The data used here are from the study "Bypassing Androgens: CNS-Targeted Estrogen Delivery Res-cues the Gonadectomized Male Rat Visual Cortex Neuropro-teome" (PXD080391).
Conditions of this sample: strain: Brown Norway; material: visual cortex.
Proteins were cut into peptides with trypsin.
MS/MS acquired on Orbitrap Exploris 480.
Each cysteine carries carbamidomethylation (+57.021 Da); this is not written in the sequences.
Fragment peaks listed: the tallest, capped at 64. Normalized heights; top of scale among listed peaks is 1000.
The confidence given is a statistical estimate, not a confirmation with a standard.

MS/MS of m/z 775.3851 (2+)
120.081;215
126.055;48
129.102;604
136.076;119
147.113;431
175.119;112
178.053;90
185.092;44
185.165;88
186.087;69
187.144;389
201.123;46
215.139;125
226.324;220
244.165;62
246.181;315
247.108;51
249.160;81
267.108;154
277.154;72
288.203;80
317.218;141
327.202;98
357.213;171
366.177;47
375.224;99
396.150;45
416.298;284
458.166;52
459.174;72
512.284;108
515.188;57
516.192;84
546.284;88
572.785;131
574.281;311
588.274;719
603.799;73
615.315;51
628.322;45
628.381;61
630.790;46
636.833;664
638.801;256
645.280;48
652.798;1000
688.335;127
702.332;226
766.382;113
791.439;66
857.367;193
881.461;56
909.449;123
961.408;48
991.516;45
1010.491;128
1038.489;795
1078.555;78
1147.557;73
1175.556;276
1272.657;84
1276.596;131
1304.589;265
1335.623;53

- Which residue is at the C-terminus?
  K (lysine).

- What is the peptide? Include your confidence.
  TLEDRFFEHEVK, very high, 99%

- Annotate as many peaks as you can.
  [(147.11, "y(1)+"), (246.18, "y(2)+"), (375.22, "y(3)+"), (512.28, "y(4)+"), (546.28, "y(8)++"), (603.80, "y(9)++"), (1335.62, "y(10)+"), (215.14, "b(2)+"), (615.32, "b(5)+"), (909.45, "b(7)+"), (1038.49, "b(8)+"), (1175.56, "b(9)+"), (588.27, "b(9)++"), (1304.59, "b(10)+"), (652.80, "b(10)++"), (702.33, "b(11)++"), (129.10, "y(1)-H2O+"), (357.21, "y(3)-H2O+"), (187.14, "a(2)+"), (1010.49, "a(8)+"), (1147.56, "a(9)+"), (1276.60, "a(10)+"), (766.38, "precursor-H2O++"), (267.11, "int. EH"), (366.18, "int. HEV"), (396.15, "int. EHE"), (120.08, "imm. F")]

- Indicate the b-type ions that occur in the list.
  b2, b5, b7, b8, b9, b10 and b11.

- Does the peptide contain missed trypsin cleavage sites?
  1 in total, after R5.